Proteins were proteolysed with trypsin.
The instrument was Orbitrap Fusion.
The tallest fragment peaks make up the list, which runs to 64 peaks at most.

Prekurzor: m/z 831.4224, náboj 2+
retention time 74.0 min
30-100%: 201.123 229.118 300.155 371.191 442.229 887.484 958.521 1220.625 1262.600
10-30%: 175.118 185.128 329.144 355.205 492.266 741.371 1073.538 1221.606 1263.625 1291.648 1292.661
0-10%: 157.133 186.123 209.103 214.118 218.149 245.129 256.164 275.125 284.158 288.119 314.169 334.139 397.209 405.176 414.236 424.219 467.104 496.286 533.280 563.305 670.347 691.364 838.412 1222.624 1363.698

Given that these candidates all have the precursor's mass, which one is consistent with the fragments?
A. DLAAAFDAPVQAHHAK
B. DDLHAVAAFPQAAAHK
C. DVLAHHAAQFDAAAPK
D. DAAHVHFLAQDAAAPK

A; DLAAAFDAPVQAHHAK.

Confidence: 0.99
What each peak is: y2 218.15 | y3 355.21 | y4 492.27 | y5 563.31 | y6 691.36 | y8 887.48 | y9 958.52 | y10 1073.54 | y11 1220.63 | y12 1291.65 | b2 229.12 | b3 300.16 | b4 371.19 | b5 442.23 | b5-H2O 424.22 | a2 201.12 | a5 414.24 | int(LA-CO) 157.13 | int(LA) 185.13 | int(AH) 209.10 | int(AAA) 214.12 | int(LAA) 256.16 | int(HH) 275.13 | int(AFD) 334.14 | int(AAFD) 405.18 | int(PVQAH) 533.28 | y12 M+1 1292.66